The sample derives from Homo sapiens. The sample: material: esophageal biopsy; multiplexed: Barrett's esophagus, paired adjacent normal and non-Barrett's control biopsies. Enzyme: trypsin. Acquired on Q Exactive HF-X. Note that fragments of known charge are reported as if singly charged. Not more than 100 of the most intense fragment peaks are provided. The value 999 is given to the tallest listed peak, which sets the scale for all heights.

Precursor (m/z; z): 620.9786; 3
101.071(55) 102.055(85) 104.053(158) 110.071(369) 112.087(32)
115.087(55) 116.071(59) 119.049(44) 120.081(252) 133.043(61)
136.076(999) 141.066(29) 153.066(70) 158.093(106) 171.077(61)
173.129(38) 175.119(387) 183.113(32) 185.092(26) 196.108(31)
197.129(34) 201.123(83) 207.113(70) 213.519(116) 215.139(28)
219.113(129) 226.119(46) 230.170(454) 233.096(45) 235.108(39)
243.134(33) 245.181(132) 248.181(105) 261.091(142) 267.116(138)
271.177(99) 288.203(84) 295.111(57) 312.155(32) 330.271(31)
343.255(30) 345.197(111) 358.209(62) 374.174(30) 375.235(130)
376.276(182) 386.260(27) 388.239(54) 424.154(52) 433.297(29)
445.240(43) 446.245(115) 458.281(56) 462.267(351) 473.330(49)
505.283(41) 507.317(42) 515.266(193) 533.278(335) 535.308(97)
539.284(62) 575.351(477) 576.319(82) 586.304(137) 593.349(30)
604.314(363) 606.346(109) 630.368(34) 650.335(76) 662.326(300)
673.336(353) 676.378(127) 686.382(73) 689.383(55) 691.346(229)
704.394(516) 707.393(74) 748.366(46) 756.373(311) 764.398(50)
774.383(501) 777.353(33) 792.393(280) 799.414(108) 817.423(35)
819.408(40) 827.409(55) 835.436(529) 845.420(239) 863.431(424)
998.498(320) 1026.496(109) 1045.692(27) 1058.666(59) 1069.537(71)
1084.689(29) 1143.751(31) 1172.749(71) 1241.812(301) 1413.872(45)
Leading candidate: [+229.1629]-DTSASTAYMELSSLR
ID confidence: 99%
PTMs: a TMT 6/10/11-plex tag on the N-terminus
Theoretical neutral mass: 1859.9138 Da
Mass error: +0.1 ppm
Bonds covered: 14 of 14
Fragment ions:
175.119 → y1
288.203 → y2
375.235 → y3
462.267 → y4
575.351 → y5
704.394 → y6
835.436 → y7
998.498 → y8
1069.537 → y9
345.197 → b1
446.245 → b2
533.278 → b3
604.314 → b4
691.346 → b5
792.393 → b6
863.431 → b7
1026.496 → b8
158.093 → y1-NH3
271.177 → y2-NH3
358.209 → y3-NH3
445.240 → y4-NH3
686.382 → y6-H2O
817.423 → y7-H2O
515.266 → b3-H2O
586.304 → b4-H2O
673.336 → b5-H2O
774.383 → b6-H2O
845.420 → b7-H2O
505.283 → a3
576.319 → a4
764.398 → a6
173.129 → int(LS-CO)
183.113 → int(LS-H2O)
201.123 → int(LS)
207.113 → int(AY-CO)
215.139 → int(EL-CO)
233.096 → int(ME-CO)
235.108 → int(AY)
243.134 → int(EL)
261.091 → int(ME)
267.116 → int(YM-CO)
295.111 → int(YM)
374.174 → int(MEL)
424.154 → int(YME)
102.055 → imm E
104.053 → imm M
112.087 → imm R-NH3
136.076 → imm Y
230.170 → cleaved tag